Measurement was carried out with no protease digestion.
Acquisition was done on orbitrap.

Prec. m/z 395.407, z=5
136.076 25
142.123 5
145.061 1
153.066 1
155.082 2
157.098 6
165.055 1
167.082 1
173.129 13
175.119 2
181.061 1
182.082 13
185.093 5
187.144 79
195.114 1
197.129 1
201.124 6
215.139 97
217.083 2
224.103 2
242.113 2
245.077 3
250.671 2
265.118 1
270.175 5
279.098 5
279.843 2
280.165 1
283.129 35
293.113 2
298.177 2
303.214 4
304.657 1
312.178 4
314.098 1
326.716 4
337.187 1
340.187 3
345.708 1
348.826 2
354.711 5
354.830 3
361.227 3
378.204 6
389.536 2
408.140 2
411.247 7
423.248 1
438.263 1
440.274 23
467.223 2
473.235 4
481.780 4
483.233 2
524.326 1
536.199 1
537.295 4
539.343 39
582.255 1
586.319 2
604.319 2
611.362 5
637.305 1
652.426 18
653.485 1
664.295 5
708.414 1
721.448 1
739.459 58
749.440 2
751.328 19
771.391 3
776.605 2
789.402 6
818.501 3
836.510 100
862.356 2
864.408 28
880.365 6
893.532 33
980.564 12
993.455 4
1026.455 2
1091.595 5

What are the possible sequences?
1) ISKQEYDESGPSIVHRK (secure)

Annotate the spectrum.
836.510,y7+
739.459,y6+
539.343,y4+
893.532,y8+
864.408,b7+
136.076,immonium Y
440.274,y3+
652.426,y5+
173.129,a2+
980.564,y9+
201.124,b2+
157.098,int. PS-CO
185.093,int. PS
270.175,y4++
1091.595,y10-H2O+
279.098,int. YD
303.214,y2+
326.716,y5++
473.235,int. SKQE
993.455,b8+
481.780,y9-H2O++
818.501,y7-H2O+
361.227,y6-H2O++
245.077,int. DE
586.319,b5+
293.113,int. EY
224.103,int. SGP-H2O
155.082,int. GP
298.177,int. PSI
242.113,int. SGP
408.140,int. EYD
217.083,int. ES
721.448,y6-H2O+
265.118,int. EY-CO
280.165,int. PSI-H2O
438.263,y8-H2O++
167.082,int. PS-H2O
423.248,y3-NH3+
536.199,int. QEYD
145.061,int. SG

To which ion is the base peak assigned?
The ion y7+ gives the peak at m/z 836.510; it corresponds to the last 7 residues (PSIVHRK), charge 1+.